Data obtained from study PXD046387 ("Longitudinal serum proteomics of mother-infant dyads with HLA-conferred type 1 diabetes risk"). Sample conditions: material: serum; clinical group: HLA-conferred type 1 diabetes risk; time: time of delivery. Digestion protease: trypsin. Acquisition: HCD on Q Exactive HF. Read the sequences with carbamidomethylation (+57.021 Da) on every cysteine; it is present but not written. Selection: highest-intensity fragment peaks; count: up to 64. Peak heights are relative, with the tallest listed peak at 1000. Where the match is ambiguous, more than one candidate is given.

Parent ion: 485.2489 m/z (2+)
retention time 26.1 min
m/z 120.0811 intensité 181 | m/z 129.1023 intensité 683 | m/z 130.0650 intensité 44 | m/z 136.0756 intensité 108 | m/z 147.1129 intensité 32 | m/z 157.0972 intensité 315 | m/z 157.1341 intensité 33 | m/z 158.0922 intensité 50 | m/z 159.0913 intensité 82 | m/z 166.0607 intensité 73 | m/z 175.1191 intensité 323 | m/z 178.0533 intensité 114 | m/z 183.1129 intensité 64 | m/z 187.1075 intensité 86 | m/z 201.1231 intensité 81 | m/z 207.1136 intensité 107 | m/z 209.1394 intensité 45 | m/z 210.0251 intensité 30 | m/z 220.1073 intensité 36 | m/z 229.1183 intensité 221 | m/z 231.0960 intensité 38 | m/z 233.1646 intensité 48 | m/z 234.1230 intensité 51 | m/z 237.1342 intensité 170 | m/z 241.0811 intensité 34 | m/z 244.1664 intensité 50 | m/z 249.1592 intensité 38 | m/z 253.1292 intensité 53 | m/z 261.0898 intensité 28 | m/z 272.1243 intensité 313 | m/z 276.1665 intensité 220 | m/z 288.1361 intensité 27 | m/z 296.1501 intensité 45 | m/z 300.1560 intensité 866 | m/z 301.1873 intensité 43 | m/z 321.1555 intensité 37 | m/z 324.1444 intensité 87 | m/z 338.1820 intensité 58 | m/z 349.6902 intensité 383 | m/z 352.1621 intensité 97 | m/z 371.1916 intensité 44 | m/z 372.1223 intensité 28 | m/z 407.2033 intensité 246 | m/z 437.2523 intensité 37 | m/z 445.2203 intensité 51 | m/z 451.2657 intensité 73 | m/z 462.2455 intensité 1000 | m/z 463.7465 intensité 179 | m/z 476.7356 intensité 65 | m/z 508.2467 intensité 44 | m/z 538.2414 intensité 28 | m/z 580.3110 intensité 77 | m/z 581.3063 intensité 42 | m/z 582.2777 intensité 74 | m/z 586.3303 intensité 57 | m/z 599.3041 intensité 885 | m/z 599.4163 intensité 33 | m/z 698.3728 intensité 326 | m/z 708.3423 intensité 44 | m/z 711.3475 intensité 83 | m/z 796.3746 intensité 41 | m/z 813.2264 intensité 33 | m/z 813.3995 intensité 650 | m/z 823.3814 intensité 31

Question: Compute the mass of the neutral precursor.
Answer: 968.483 Da = 2 × (m/z − 1.00728).

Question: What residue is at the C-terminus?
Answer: R, arginine.

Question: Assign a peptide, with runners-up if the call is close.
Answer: (carb)-IDVHWTR - 0.85; other - 0.15

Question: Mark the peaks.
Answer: {"y1+": 175.1191, "y2+": 276.1665, "y3+": 462.2455, "y4+": 599.3041, "y4++": 300.1560, "y5+": 698.3728, "y5++": 349.6902, "y6+": 813.3995, "y6++": 407.2033, "b1+": 157.0972, "b2+": 272.1243, "b3+": 371.1916, "b4+": 508.2467, "y1-NH3+": 158.0922, "y3-NH3+": 445.2203, "y4-NH3+": 582.2777, "y6-NH3+": 796.3746, "a1+": 129.1023, "prec-NH3++": 476.7356, "internal VH-CO": 209.1394, "internal VH": 237.1342, "internal WT": 288.1361, "internal HW-CO": 296.1501, "internal HW": 324.1444, "internal DVH": 352.1621, "internal DVHW": 538.2414, "imm(W)": 159.0913}